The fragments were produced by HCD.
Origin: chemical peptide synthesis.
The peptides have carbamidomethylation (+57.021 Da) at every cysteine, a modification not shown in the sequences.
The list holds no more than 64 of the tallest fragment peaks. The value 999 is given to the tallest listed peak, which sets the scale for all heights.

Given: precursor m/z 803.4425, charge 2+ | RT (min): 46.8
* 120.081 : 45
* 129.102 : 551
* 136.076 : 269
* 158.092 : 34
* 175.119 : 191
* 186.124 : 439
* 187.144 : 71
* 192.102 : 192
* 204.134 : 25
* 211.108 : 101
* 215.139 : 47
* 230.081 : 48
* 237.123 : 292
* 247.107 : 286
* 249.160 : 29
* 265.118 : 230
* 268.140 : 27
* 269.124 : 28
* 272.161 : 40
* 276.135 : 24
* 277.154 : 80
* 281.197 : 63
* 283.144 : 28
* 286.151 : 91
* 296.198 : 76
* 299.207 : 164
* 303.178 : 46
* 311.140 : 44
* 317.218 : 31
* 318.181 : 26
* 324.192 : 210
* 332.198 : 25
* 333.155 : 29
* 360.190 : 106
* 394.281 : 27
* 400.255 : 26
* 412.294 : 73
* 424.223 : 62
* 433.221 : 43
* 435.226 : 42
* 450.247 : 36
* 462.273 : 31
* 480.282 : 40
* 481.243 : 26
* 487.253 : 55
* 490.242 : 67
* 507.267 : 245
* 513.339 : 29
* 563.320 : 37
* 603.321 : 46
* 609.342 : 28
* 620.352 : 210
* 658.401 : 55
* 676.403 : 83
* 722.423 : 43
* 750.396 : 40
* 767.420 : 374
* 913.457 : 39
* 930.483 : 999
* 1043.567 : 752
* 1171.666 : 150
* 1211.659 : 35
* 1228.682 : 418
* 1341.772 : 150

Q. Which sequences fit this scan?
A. YTLGKIYFIGFQR
How sure: high

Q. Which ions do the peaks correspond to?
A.
y1: 175.119
y2: 303.178
y3: 450.247
y4: 507.267
y5: 620.352
y6: 767.420
y7: 930.483
y8: 1043.567
y9: 1171.666
y10: 1228.682
y11: 1341.772
b2: 265.118
b4: 435.226
b5: 563.320
b6: 676.403
y1-NH3: 158.092
y2-NH3: 286.151
y3-NH3: 433.221
y4-NH3: 490.242
y5-NH3: 603.321
y6-NH3: 750.396
y7-NH3: 913.457
y10-NH3: 1211.659
b2-H2O: 247.107
b3-H2O: 360.190
a2: 237.123
int(GK): 186.124
int(TL-CO): 187.144
int(TL): 215.139
int(IY-CO): 249.160
int(TLG): 272.161
int(FQ): 276.135
int(IY): 277.154
int(YF-CO): 283.144
int(LGK): 299.207
int(YF): 311.140
int(FIG): 318.181
int(GFQ): 333.155
int(TLGK): 400.255
int(LGKI): 412.294
int(IYF): 424.223
int(GKIY): 462.273
int(YFIG): 481.243
imm. F: 120.081
imm. Y: 136.076

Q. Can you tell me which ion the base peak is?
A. The ion observed at m/z 930.483 is y7. It represents the last 7 residues (YFIGFQR), charge 1+.